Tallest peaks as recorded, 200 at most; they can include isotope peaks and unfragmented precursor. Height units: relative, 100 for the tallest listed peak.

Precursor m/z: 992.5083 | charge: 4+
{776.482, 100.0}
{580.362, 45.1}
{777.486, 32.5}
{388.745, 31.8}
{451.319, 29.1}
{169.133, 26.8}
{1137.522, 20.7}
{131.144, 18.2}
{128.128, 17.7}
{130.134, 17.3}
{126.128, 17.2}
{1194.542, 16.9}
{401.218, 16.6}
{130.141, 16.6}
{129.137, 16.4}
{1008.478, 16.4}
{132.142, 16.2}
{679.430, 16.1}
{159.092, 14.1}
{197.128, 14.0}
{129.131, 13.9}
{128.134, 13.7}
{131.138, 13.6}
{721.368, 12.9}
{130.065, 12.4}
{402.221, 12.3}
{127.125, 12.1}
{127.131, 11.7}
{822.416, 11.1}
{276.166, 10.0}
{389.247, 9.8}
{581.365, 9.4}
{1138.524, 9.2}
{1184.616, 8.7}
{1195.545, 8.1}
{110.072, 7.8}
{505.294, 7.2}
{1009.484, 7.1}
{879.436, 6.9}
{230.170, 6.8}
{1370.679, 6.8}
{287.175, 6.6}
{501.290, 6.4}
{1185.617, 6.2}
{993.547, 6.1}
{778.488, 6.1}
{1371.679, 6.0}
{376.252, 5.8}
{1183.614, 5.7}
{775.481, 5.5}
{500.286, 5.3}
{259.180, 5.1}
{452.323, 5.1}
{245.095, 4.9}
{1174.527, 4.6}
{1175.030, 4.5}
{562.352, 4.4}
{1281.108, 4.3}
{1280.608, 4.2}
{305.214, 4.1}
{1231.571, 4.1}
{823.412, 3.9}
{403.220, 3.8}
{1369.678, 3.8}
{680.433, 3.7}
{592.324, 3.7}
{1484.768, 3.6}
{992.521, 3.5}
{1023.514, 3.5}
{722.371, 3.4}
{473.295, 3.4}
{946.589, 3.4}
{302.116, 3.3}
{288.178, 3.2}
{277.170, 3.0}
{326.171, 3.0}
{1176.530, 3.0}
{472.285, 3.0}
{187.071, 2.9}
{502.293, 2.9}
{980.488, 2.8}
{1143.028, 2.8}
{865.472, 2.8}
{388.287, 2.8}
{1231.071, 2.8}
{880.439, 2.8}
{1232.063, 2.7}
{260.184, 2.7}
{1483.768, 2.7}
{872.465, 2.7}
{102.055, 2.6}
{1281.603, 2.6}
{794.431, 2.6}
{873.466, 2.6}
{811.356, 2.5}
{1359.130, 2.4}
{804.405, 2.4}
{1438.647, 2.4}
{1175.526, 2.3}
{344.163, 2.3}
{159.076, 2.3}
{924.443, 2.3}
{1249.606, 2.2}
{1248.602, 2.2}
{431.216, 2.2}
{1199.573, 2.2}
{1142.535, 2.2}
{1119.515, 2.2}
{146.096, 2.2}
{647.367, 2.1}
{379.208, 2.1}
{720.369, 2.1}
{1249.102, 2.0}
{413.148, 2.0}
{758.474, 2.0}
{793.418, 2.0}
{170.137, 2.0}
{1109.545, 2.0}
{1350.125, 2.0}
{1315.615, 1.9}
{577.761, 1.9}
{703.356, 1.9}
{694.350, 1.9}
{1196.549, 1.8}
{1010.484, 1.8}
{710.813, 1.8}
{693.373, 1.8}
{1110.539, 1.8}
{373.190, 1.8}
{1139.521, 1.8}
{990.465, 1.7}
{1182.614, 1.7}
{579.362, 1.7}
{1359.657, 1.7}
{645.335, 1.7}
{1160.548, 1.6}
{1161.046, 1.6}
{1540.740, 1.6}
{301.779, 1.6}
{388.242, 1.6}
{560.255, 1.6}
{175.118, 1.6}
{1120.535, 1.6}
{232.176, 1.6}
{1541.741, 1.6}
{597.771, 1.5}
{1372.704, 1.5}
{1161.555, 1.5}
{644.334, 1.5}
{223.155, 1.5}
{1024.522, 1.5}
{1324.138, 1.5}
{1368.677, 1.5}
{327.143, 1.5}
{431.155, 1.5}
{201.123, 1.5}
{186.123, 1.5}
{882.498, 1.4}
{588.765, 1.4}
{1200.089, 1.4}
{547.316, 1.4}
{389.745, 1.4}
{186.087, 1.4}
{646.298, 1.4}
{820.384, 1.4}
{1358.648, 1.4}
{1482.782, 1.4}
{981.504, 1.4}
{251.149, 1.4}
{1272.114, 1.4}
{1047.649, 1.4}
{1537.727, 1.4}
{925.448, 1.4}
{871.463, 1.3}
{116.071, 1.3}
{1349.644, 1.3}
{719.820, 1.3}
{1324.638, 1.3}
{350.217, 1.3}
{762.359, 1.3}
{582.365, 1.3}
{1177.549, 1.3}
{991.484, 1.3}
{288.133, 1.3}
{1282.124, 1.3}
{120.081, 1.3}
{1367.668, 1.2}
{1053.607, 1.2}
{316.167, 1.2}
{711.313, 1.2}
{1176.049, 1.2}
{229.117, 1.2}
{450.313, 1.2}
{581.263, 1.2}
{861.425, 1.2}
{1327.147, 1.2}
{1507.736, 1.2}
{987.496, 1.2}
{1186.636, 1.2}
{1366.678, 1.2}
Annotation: 451.319 y1+, 580.362 y2+, 679.430 y3+, 776.482 y4+, 388.745 y4++, 946.589 y6+, 376.252 b1+, 505.294 b2+, 592.324 b3+, 721.368 b4+, 822.416 b5+, 879.436 b6+, 1008.478 b7+, 1137.522 b8+, 1194.542 b9+, 1174.527 b19++, 1231.071 b20++, 1280.608 b21++, 562.352 y2-H2O+, 758.474 y4-H2O+, 703.356 b4-H2O+, 804.405 b5-H2O+, 861.425 b6-H2O+, 990.465 b7-H2O+, 1119.515 b8-H2O+, 1176.530 b9-H2O+, 1315.615 b22-NH3++, 1359.130 b23-NH3++, 693.373 a4+, 980.488 a7+, 159.076 TG internal, 169.133 PV-CO internal, 187.071 GE internal, 197.128 PV internal, 201.123 VT internal, 223.155 HI-CO internal, 229.117 DI internal, 245.095 PM[Oxidation] internal, 251.149 HI internal, 288.133 WT internal, 302.116 GPM[Oxidation] internal, 326.171 PVE internal, 344.163 PM[Oxidation]V internal, 350.217 HIV internal, 379.208 IQH internal, 102.055 immonium E, 110.072 immonium H, 159.092 immonium W, 305.214 cleaved tag, 126.128 reporter ion, 127.125 reporter ion, 127.131 reporter ion, 128.128 reporter ion, 128.134 reporter ion, 129.131 reporter ion, 129.137 reporter ion, 130.134 reporter ion, 130.141 reporter ion, 131.138 reporter ion, 131.144 reporter ion, 132.142 reporter ion, 170.137 PV-CO internal isotope, 389.247 y4++ isotope, 389.745 y4++ 2nd isotope, 452.323 y1+ isotope, 581.365 y2+ isotope, 582.365 y2+ 2nd isotope, 680.433 y3+ isotope, 722.371 b4+ isotope, 777.486 y4+ isotope, 778.488 y4+ 2nd isotope, 823.412 b5+ isotope, 880.439 b6+ isotope, 1009.484 b7+ isotope, 1010.484 b7+ 2nd isotope, 1138.524 b8+ isotope, 1139.521 b8+ 2nd isotope, 1175.030 b19++ isotope, 1175.526 b19++ 2nd isotope, 1195.545 b9+ isotope, 1196.549 b9+ 2nd isotope, 1231.571 b20++ isotope, 1232.063 b20++ 2nd isotope, 1281.108 b21++ isotope, 1281.603 b21++ 2nd isotope
Hits:
- [TMTpro]-AESETGEEGPM[Oxidation]VTESDIQHIVSSWTGIPVEK[TMTpro] (90%)
Mods: a TMTpro tag on the N-terminus, oxidation on M11 and a TMTpro tag on K31
Calculated mass: 3965.9701 Da
Error: +8.6 ppm
Explained intensity: 72%
Backbone bonds with an ion: 17 of 30
From protein: Chaperone protein ClpC1, chloroplastic (CLPC1, Q9FI56)
Protein positions: 560-590
Observed mass: 3966.004 Da

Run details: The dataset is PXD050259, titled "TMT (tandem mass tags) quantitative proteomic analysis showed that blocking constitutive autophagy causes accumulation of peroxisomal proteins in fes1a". Sample source (organism): Arabidopsis thaliana. Recorded for this sample: material: seedlings; medium: MS solid medium. Digestion protease: trypsin. The instrument in this experiment was Q Exactive HF; ions were fragmented by HCD.